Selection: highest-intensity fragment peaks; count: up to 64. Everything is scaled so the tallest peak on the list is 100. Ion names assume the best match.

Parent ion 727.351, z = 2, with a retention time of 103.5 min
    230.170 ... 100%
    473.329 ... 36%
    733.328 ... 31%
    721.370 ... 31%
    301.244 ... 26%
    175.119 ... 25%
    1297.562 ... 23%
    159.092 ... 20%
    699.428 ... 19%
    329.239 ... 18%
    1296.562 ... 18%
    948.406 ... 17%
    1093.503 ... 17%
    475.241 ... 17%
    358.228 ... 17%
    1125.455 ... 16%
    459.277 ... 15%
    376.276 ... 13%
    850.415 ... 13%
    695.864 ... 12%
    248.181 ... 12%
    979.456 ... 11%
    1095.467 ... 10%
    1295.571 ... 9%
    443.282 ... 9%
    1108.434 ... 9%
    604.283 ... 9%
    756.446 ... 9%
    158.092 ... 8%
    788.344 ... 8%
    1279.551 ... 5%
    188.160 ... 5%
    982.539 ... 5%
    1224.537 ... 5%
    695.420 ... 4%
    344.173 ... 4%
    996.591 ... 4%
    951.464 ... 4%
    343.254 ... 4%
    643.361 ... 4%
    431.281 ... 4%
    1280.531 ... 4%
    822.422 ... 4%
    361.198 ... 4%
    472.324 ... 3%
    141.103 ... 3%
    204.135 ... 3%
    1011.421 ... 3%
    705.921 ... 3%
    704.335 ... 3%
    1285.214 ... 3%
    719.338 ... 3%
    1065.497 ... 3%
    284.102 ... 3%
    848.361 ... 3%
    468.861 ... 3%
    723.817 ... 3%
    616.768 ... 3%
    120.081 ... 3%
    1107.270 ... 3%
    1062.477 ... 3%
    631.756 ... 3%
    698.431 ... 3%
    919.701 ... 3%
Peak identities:
mz,ion
230.170,whole tag
733.328,y5
721.370,b4
301.244,a1
175.119,y1
159.092,imm W
329.239,b1
1093.503,b7
475.241,y3
1125.455,y8
850.415,b5
979.456,b6
443.282,b2
1108.434,y8-NH3
604.283,y4
158.092,y1-NH3
344.173,y2-NH3
951.464,a6
822.422,a5
361.198,y2
1011.421,y7
848.361,y6
Peptide call: [TMT6plex]-VNYDEENWR
Chance of being right: 99%
Alternative assignments: -
Formula: C61[13C]4H93N16[15N]O21; Matched intensity: 55%; Bond coverage: 8 of 8; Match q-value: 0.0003; Species: Homo sapiens; Observed mass: 1452.687 Da; Residues whose order the peaks leave open: none

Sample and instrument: The specimen is from Homo sapiens. Proteolysis was carried out with trypsin. The measurements used Q Exactive as the mass spectrometer and HCD for fragmentation.